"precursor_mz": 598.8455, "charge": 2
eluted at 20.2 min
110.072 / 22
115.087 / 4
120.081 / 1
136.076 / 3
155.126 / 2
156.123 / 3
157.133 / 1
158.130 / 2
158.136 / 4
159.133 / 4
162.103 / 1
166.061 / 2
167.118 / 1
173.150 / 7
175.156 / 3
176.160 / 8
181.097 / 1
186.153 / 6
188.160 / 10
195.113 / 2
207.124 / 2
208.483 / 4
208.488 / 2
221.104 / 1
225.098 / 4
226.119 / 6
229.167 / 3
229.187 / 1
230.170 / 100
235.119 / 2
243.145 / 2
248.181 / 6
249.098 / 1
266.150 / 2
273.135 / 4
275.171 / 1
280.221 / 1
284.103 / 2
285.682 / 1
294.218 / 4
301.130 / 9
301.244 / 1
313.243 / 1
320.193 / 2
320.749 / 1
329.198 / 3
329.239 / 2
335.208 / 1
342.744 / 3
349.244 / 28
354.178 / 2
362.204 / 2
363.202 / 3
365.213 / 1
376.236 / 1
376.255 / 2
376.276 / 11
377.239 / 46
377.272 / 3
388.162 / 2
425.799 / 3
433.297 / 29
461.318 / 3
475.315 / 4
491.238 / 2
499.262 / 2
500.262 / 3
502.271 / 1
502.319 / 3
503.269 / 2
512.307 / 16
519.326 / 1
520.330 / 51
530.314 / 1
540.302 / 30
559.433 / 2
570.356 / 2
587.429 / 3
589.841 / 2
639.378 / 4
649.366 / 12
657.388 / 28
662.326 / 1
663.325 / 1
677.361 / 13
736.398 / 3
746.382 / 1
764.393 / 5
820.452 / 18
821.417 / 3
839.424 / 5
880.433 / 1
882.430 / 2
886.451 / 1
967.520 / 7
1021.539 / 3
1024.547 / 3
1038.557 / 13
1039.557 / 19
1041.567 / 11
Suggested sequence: (+229.16)-M(+15.99)SGRSGK(+229.16) - 80%
Labelled peaks: 230.170 is tag ion | 520.330 is y3 | 433.297 is y2 | 677.361 is b4 | 649.366 is a4 | 376.276 is y1 | 764.393 is b5 | 502.319 is y3-H2O | 821.417 is b6 | 736.398 is a5 | 589.841 is prec-H2O 2+ | 746.382 is b5-H2O

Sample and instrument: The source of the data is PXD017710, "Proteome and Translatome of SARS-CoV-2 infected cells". The sample was prepared from Homo sapiens. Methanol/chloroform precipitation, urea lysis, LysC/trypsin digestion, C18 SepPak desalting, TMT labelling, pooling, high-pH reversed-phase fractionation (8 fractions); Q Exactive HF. Conditions of this sample: run type: fraction series; material: cells; fraction: 6. Protease for the digest: trypsin. Fragmentation: HCD; instrument: Q Exactive HF.